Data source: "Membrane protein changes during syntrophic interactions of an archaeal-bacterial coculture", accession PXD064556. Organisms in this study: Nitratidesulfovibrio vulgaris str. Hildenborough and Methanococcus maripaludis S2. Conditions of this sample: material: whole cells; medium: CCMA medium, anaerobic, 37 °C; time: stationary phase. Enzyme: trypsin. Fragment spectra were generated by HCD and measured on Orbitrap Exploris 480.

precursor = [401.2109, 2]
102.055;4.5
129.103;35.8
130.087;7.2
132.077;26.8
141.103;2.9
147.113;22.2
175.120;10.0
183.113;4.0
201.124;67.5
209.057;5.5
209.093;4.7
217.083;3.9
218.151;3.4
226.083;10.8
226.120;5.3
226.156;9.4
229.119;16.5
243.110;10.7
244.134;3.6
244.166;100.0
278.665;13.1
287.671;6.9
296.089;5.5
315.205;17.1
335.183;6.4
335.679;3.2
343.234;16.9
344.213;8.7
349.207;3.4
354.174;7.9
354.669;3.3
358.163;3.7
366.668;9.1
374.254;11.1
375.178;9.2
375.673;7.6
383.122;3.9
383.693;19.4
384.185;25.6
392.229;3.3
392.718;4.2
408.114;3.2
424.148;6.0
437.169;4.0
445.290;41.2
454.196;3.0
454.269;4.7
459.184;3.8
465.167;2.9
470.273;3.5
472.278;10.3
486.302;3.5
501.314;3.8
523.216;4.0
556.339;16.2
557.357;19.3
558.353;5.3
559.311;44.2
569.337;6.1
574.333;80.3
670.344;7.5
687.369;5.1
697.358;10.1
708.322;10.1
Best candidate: NQSEVPK
Conf.: 0.99
Mods: none
Elemental formula: C33H56N10O13
Share of listed intensity explained: 36%
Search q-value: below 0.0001
Protein: Pre-heme d1 synthase (DVU_0857, Q72DS2)
Order taken from the database: none
Peak annotations: y2 = 244.166; y5 = 559.311; y1-H2O = 129.103; y1 = 147.113; y3 = 343.234; b2-NH3 = 226.083; b2 = 243.110; y4 = 472.278; y2-H2O = 226.156; y6-NH3 = 670.344; y1-NH3 = 130.087; y6-H2O++ = 335.183; y6 = 687.369; y4-H2O = 454.269; imm(E) = 102.055; b4 = 459.184; y6-NH3++ = 335.679